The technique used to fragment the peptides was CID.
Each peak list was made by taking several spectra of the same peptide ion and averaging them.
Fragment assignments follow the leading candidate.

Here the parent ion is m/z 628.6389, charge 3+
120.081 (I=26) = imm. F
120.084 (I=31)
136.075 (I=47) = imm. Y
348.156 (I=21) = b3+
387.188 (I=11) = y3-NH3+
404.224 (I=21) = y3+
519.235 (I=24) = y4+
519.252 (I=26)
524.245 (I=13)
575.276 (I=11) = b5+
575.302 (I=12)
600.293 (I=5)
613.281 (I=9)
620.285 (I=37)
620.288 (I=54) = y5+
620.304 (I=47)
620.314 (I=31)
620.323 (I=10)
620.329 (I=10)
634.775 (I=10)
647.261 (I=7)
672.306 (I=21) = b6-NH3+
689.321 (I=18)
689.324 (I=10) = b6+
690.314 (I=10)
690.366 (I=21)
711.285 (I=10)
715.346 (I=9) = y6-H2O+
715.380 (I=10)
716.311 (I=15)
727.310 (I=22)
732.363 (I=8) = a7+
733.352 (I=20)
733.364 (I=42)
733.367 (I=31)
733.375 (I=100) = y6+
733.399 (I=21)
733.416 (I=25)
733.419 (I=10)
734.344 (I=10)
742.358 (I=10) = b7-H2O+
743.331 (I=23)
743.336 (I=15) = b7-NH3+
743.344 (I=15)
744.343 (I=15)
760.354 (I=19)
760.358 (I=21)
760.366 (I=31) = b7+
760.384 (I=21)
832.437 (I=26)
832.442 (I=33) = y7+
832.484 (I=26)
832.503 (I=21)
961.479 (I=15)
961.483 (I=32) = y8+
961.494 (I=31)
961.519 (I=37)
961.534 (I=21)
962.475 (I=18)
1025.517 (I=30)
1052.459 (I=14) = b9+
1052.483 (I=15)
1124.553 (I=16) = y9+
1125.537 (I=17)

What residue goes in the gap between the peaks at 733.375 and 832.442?
A difference of 99.067 is observed; it matches valine (V), residue mass 99.068.

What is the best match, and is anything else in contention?
FAEINNAYEVLTDQEK
Conf.: near certain, 99%

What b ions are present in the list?
b3, b5, b6, b7 and b9.